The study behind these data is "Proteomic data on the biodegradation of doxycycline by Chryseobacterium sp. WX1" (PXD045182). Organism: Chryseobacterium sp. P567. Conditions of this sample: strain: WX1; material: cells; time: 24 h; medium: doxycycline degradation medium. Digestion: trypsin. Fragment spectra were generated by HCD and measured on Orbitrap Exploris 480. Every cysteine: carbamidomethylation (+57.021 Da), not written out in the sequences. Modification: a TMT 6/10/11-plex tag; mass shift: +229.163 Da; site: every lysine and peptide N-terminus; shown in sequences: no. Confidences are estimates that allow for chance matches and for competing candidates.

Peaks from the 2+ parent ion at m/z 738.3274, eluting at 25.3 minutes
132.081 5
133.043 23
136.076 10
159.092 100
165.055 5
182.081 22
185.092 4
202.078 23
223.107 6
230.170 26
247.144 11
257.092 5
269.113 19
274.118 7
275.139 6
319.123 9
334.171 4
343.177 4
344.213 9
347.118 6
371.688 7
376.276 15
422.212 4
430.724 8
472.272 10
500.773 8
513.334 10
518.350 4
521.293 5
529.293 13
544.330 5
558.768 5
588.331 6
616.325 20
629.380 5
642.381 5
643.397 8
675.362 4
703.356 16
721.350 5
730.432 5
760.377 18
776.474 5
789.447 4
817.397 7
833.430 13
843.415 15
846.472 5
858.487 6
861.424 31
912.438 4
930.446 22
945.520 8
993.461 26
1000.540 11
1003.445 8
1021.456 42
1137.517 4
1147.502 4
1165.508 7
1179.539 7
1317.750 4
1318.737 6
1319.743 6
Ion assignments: 182.08 = y1, 269.11 = y2, 344.21 = b1, 472.27 = b2, 529.29 = b3, 616.33 = b4, 703.36 = b5, 760.38 = b6, 861.42 = b7, 1021.46 = b8, 843.42 = b7-18, 1003.45 = b8-18, 588.33 = a4, 675.36 = a5, 833.43 = a7, 993.46 = a8, 274.12 = internal WS, 319.12 = internal CW-28, 347.12 = internal CW, 133.04 = C(cam) immonium, 136.08 = Y immonium, 159.09 = W immonium, 230.17 = intact tag
Peptide matches:
- NQGSSGTCWSY (confidence 99%)
Calculated mass: 1474.6350 Da; Precursor error: +3.6 ppm; Matched intensity: 62%; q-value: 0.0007; Measured neutral mass: 1474.640 Da; Termini: one end was not made by the enzyme; Residues the ladder does not order: none